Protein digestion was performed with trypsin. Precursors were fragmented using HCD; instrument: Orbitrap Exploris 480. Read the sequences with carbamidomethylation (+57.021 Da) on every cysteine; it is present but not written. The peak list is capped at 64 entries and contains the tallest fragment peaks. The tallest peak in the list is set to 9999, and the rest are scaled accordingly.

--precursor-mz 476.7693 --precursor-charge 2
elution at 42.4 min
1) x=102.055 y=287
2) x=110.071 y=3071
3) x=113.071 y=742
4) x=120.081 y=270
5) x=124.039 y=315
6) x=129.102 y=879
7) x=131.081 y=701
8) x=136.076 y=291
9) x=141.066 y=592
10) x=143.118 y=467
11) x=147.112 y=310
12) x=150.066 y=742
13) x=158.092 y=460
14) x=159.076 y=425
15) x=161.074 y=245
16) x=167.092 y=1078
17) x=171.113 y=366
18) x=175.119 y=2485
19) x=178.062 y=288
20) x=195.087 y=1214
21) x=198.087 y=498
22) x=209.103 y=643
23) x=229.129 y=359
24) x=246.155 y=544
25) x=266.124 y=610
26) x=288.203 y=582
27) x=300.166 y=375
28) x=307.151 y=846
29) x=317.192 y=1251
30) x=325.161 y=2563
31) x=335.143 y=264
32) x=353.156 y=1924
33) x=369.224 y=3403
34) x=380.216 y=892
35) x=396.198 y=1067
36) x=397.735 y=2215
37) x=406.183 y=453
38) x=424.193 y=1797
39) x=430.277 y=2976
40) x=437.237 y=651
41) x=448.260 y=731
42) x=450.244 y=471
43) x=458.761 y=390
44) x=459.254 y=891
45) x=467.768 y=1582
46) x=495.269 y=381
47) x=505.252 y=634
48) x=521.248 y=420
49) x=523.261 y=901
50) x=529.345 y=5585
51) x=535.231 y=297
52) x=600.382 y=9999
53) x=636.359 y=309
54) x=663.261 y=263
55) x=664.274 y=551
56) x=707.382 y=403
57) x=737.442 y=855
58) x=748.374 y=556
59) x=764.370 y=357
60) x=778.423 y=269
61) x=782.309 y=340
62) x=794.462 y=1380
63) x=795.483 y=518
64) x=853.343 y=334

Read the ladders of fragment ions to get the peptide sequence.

Precursor record: m/z 476.7693 | charge 2+ | neutral mass 951.524 Da.

Here is the y series, read from the C-terminus and starting from water plus a proton (19.018):
y1 175.119: +156.101 = R
y2 246.155: +71.036 = A
y3 317.192: +71.037 = A
y4 430.277: +113.085 = L/I
y5 529.345: +99.068 = V
y6 600.382: +71.037 = A
y7 737.442: +137.060 = H
y8 794.462: +57.020 = G
Between the last y ion and the whole peptide (MH+): 158.07 = a gap that may be A + S, or G + T (this step gives no order)

b ions in order from the N-terminus, measured from a proton (1.007):
b2 159.076: +158.069 = a gap that may be A + S, or G + T (this step gives no order)
b4 353.156: +194.080 = a gap that may be G + H (this step gives no order)
b5 424.193: +71.037 = A
b6 523.261: +99.068 = V
b8 707.382: +184.121 = a gap that may be A + L/I (this step gives no order)
b9 778.423: +71.041 = A
Step from the last b ion to MH+ less water: 156.10 = R

Putting the steps together: (158.069 Da)GHAVLAAR. This is not a full sequence. Mass does not tell L from I, so L stands for either.

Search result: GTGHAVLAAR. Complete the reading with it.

The gap of 158.069 is GT, calculated 158.069.
The whole peptide comes to 951.525 Da, against 951.524 measured.

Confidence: secure
Fragment annotation: 600.382 -> y6 | 529.345 -> y5 | 369.224 -> y7 2+ | 110.071 -> imm H | 430.277 -> y4 | 325.161 -> a4 | 175.119 -> y1 | 397.735 -> y8 2+ | 353.156 -> b4 | 424.193 -> b5 | 467.768 -> p-H2O 2+ | 794.462 -> y8 | 317.192 -> y3 | 195.087 -> internal-GH | 167.092 -> internal-GH-CO | 396.198 -> a5 | 523.261 -> b6 | 737.442 -> y7 | 448.260 -> y9 2+ | 131.081 -> a2 | 209.103 -> internal-HA | 505.252 -> b6-H2O | 266.124 -> internal-GHA | 141.066 -> b2-H2O | 246.155 -> y2 | 198.087 -> b3-H2O | 143.118 -> internal-AV-CO | 158.092 -> y1-NH3 | 406.183 -> b5-H2O | 159.076 -> b2 | 707.382 -> b8 | 495.269 -> a6 | 300.166 -> y3-NH3 | 171.113 -> internal-AV | 229.129 -> y2-NH3 | 778.423 -> b9 | 335.143 -> b4-H2O